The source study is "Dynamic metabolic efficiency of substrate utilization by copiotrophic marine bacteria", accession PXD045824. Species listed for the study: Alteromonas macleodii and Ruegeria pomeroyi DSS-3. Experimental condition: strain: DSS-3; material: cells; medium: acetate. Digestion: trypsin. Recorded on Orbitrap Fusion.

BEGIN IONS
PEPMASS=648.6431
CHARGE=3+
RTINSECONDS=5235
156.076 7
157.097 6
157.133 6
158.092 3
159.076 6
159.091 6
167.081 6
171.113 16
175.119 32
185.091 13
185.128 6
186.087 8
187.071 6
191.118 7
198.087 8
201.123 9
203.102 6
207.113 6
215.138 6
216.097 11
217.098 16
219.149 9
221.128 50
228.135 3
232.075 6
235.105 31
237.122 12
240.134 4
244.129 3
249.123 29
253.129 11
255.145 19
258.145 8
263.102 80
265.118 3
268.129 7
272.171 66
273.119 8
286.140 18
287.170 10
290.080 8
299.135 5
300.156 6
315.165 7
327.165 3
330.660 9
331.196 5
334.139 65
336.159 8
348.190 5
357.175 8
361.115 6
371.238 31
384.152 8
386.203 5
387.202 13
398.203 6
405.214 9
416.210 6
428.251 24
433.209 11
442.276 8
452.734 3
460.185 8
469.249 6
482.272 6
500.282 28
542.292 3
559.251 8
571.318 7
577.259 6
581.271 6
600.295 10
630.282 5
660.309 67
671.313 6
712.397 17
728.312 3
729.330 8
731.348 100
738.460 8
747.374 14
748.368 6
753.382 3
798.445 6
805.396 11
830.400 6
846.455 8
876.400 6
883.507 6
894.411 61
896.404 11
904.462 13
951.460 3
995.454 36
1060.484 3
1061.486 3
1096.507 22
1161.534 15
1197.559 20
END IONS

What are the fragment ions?
157.097 [int GV] | 158.092 [y1-17] | 159.076 [int AS] | 171.113 [int AV] | 175.119 [y1] | 185.091 [int TT-18] | 187.071 [int DA] | 198.087 [int ASG-18] | 201.123 [int VT] | 203.102 [int TT] | 216.097 [int ASG] | 232.075 [int AC[Carbamidomethyl]] | 235.105 [a2] | 237.122 [int TY-28] | 240.134 [int VAS-18] | 244.129 [int SGV] | 255.145 [y2-17] | 258.145 [int VAS] | 263.102 [b2] | 265.118 [int TY] | 272.171 [y2] | 286.140 [int DAV] | 290.080 [int C[Carbamidomethyl]E] | 315.165 [int VASG] | 330.660 [y5^2] | 334.139 [b3] | 357.175 [y6-18^2] | 361.115 [int AC[Carbamidomethyl]E] | 371.238 [y3] | 405.214 [a4] | 433.209 [b4] | 460.185 [int AC[Carbamidomethyl]EV] | 482.272 [y4-18] | 500.282 [y4] | 630.282 [b7-18] | 660.309 [y5] | 731.348 [y6] | 747.374 [b8] | 830.400 [b9-18] | 876.400 [y7-18] | 894.411 [y7] | 995.454 [y8] | 1096.507 [y9] | 1197.559 [y10]

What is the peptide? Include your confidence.
FDAVASGVTTTYAC[Carbamidomethyl]EVPR [99%]

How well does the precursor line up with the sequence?
Taking 648.6438 as the calculated m/z, the error equals -1.0 ppm.